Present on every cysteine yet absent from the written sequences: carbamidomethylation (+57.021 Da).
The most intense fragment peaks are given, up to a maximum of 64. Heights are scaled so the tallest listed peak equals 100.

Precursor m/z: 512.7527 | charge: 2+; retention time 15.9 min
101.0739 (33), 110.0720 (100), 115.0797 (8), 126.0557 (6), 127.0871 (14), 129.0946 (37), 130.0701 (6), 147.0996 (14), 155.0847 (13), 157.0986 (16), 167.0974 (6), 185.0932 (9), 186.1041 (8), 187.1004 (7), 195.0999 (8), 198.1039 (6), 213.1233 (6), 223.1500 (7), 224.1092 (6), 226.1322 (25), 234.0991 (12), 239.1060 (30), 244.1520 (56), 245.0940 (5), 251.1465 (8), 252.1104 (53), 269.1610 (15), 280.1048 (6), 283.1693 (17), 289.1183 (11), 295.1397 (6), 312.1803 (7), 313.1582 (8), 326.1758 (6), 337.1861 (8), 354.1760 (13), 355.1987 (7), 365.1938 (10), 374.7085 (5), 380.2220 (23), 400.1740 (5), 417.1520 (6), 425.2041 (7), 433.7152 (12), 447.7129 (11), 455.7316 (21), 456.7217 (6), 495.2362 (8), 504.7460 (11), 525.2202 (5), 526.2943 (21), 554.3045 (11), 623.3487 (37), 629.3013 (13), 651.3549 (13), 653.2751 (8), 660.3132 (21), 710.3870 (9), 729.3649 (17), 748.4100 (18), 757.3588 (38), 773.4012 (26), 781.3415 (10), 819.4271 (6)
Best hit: GGHLCQQPK - secure, 99%
Calculated monoisotopic mass: 1023.4920 Da; Precursor mass error: -1.1 ppm; Explained intensity: 30%; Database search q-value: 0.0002; Species: Homo sapiens; Precursor neutral mass: 1023.491 Da; Residues the ladder does not order: P8-K9
What each peak is: 110.0720 -> Imm-H, 234.0991 -> b3-H2O, 252.1104 -> b3, 354.1760 -> internal QQP, 355.1987 -> y3-NH3, 365.1938 -> b4, 417.1520 -> internal CQQ, 455.7316 -> y7++, 525.2202 -> b5, 653.2751 -> b6, 660.3132 -> y5, 773.4012 -> y6, 781.3415 -> b7

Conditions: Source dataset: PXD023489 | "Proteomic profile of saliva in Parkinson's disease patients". Taxonomy: Homo sapiens. Sample details: material: saliva. The peptides come from proteins digested with trypsin. These spectra were measured on Q Exactive.